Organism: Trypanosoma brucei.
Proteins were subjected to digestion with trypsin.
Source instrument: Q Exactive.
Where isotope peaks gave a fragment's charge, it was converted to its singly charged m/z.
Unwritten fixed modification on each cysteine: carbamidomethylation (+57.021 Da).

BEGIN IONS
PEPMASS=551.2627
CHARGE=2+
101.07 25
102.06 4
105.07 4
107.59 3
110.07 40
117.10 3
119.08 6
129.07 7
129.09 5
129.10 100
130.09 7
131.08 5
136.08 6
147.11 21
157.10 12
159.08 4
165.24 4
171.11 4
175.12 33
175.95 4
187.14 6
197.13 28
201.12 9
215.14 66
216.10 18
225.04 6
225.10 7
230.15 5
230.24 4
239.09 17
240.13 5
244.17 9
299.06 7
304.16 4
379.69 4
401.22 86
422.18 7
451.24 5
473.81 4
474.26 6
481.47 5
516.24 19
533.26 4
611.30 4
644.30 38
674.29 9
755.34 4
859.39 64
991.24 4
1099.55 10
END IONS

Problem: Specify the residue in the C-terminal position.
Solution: Arginine [R].

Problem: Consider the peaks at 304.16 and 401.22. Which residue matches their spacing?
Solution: Observed difference: 97.06. Matching residue: proline (P). Residue mass: 97.05.

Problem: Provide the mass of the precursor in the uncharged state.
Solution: 1100.511 Da, i.e. (m/z − 1.00728) × 2.

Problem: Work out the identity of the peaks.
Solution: Imm-Q at 101.07, a1 at 102.06, y1 at 175.12, int. IS at 201.12, a2 at 215.14, int. SQ at 216.10, y2 at 304.16, y3 at 401.22, y4 at 516.24, y5 at 644.30, y6-NH3 at 755.34, y7 at 859.39

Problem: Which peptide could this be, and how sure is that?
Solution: EISQQDPER
ID confidence: 99%

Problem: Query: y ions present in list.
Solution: y1, y2, y3, y4, y5 and y7.

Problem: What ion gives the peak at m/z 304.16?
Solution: It is y2 at m/z 304.16: the last 2 residues (ER), charge 1+.

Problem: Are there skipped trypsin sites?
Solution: No missed cleavages.

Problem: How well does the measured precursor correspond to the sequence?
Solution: The m/z calculates to 551.2622, so the error is +0.9 ppm.